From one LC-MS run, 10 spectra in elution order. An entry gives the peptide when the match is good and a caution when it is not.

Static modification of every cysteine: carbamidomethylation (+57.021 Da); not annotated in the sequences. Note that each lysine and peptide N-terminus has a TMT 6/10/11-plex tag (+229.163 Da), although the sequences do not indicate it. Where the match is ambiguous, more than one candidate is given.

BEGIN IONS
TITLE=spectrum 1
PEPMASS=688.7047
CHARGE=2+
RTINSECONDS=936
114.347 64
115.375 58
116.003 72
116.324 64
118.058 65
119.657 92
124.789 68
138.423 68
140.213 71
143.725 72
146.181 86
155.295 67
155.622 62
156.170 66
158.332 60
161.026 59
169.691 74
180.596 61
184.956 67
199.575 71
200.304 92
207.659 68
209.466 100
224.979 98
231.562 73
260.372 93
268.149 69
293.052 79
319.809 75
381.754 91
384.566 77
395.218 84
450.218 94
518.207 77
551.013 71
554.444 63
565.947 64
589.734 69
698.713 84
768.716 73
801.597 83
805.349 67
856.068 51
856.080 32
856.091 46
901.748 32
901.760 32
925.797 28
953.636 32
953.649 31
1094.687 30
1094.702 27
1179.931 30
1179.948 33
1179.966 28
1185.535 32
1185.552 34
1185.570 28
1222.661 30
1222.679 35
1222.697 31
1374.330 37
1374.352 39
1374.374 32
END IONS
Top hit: no confident match

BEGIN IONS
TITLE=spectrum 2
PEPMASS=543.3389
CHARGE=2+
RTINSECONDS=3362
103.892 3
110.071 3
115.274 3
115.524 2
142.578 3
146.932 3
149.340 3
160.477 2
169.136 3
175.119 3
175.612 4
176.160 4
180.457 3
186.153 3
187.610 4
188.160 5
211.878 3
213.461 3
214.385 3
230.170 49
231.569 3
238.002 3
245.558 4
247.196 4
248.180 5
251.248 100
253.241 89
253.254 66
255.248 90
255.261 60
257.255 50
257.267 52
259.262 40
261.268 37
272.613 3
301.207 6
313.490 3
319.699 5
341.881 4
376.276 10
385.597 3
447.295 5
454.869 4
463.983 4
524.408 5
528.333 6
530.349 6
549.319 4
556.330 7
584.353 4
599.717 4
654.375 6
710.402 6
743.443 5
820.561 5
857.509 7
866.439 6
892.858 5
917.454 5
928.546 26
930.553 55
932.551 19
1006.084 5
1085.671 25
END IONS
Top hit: none found

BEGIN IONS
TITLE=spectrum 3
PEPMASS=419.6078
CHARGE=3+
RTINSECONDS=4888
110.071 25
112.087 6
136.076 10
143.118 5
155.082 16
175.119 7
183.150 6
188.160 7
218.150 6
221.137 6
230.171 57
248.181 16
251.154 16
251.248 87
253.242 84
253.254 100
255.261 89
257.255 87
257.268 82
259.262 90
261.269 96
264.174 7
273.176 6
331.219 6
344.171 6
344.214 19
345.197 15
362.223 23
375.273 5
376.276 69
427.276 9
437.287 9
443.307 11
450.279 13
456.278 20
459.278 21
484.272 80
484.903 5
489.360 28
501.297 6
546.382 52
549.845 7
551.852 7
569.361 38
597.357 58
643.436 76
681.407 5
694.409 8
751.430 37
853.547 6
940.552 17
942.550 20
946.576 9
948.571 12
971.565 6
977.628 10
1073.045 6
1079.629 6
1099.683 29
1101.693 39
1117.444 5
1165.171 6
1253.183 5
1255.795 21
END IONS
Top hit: DRLPGIK
Reliability: high
Also possible: none in contention
What each peak is: 484.272 = b2-NH3+ | 643.436 = y4+ | 376.276 = y1+ | 597.357 = b3-NH3+ | 230.171 = whole tag | 546.382 = y3+ | 751.430 = b5-NH3+ | 489.360 = y2+ | 251.154 = b2++ | 345.197 = b1+ | 694.409 = b4-NH3+ | 501.297 = b2+ | 112.087 = R-NH3 immonium

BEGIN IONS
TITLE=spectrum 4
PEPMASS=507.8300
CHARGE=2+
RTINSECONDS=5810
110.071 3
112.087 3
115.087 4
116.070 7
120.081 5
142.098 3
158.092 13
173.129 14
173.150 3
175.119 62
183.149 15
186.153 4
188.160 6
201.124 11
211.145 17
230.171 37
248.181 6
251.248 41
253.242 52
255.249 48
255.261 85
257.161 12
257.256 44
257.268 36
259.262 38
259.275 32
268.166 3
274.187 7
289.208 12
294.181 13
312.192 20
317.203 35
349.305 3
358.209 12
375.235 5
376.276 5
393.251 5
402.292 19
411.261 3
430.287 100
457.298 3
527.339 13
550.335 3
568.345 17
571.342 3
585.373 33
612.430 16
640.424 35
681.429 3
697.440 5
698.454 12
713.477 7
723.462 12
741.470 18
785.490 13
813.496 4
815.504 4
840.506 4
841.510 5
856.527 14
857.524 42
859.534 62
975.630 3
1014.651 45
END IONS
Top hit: not identified

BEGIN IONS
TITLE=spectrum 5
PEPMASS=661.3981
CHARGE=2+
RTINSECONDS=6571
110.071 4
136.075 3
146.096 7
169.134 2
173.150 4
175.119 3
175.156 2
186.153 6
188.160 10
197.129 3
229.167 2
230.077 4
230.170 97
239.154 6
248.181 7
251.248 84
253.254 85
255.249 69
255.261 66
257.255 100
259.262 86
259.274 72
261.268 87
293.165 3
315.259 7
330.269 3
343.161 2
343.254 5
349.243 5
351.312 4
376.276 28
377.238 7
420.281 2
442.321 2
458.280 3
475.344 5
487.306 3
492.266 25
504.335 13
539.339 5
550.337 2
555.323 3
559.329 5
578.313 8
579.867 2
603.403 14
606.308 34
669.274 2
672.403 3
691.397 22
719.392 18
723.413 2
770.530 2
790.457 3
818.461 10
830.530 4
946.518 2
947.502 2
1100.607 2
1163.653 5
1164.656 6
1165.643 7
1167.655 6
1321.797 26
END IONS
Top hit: FDNIVQK
Reliability: moderate
Also possible: none in contention
What each peak is: 230.170 = whole tag | 606.308 = b3+ | 376.276 = y1+ | 1321.797 = parent+ | 492.266 = b2+ | 691.397 = a4+ | 719.392 = b4+ | 603.403 = y3+ | 504.335 = y2+ | 818.461 = b5+ | 578.313 = a3+ | 377.238 = b1+ | 349.243 = a1+ | 830.530 = y5+ | 487.306 = y2-NH3+ | 946.518 = b6+

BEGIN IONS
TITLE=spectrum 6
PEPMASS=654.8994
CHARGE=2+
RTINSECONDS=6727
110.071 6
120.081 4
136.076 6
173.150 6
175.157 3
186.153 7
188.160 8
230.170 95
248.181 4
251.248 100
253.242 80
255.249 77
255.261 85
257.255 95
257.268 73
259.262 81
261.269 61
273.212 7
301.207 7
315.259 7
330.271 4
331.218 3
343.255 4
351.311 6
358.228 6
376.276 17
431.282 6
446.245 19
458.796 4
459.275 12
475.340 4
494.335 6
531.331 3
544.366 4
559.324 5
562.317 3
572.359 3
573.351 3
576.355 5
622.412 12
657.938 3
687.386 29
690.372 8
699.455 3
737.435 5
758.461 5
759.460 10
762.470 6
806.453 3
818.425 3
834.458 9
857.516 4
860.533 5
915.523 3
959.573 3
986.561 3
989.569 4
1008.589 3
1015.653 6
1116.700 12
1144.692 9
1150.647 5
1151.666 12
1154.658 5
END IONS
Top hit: AGTIDFVK
Reliability: high
Also possible: none in contention
What each peak is: 230.170 = whole tag | 687.386 = b5+ | 376.276 = y1+ | 622.412 = y3+ | 459.275 = b3+ | 834.458 = b6+ | 301.207 = b1+ | 273.212 = a1+ | 431.282 = a3+ | 358.228 = b2+ | 737.435 = y4+ | 544.366 = a4+ | 475.340 = y2+ | 120.081 = F immonium | 1008.589 = y7+ | 572.359 = b4+

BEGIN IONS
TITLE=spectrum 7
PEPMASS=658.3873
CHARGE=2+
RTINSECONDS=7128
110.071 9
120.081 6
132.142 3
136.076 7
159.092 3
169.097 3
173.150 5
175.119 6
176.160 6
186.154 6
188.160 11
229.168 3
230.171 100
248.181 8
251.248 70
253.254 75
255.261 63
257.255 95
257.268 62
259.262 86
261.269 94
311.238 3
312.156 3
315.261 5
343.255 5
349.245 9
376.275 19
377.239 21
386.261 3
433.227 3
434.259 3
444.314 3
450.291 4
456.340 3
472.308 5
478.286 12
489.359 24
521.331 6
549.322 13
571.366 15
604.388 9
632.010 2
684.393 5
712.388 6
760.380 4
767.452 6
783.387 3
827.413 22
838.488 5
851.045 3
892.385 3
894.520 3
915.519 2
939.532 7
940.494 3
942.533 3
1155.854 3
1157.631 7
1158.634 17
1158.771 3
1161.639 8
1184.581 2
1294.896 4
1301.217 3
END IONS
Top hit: FTAYDLK
Reliability: high
Also possible: none in contention
What each peak is: 230.171 = whole tag | 489.359 = y2+ | 827.413 = b5+ | 377.239 = b1+ | 376.275 = y1+ | 549.322 = b3+ | 478.286 = b2+ | 349.245 = a1+ | 604.388 = y3+ | 939.532 = y6+ | 136.076 = Y immonium | 120.081 = F immonium | 767.452 = y4+ | 712.388 = b4+ | 521.331 = a3+ | 838.488 = y5+ | 684.393 = a4+ | 450.291 = a2+ | 940.494 = b6+

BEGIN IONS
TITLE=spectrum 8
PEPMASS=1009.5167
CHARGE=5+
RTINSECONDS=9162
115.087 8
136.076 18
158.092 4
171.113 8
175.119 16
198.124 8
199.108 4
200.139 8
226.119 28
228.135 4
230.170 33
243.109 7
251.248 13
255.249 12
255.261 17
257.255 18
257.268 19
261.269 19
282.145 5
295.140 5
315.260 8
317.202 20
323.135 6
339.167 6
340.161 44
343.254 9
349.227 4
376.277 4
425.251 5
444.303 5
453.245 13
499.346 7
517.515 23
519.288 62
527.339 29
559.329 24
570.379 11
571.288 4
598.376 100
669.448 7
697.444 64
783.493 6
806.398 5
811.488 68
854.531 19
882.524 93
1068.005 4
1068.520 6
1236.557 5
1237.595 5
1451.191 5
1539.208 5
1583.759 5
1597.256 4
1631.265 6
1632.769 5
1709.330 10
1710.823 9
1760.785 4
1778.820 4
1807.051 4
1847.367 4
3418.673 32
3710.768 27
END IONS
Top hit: unidentified

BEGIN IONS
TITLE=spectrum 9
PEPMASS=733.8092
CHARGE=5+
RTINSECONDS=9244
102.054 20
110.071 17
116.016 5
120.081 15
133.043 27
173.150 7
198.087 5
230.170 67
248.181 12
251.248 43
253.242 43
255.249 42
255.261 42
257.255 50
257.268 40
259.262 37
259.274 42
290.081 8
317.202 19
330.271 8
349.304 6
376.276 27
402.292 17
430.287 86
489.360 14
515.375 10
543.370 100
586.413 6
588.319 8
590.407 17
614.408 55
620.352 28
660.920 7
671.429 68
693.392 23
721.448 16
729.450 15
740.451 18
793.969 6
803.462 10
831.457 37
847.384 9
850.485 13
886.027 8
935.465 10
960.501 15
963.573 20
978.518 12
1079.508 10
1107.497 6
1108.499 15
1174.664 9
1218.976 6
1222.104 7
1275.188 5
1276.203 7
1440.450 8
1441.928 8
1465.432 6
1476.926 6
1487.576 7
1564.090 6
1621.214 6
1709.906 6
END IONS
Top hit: no reliable match

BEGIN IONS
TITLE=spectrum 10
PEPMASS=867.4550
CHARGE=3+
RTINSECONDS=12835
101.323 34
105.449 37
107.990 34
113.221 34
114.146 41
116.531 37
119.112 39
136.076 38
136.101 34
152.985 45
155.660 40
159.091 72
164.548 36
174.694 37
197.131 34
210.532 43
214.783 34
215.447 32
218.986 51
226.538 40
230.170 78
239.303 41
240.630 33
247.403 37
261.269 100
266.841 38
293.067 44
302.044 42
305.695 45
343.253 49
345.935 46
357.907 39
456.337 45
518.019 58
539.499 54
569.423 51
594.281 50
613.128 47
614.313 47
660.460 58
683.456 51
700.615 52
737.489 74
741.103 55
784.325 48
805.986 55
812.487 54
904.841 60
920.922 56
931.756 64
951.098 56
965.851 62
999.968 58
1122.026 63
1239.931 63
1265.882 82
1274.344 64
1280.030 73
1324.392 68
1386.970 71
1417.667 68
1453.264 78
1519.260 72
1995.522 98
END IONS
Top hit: not identified

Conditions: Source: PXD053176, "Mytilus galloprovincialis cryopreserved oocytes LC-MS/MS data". The biological material was derived from Mytilus galloprovincialis. Sample conditions: material: oocytes; multiplexed conditions: seawater control, DMSO 1.5 M, ethylene glycol 1.5 M, each cryoprotectant with flash freezing or monitored slow freezing; fraction: 6. The peptides result from digestion with trypsin. The measurements were made on LTQ Orbitrap Elite.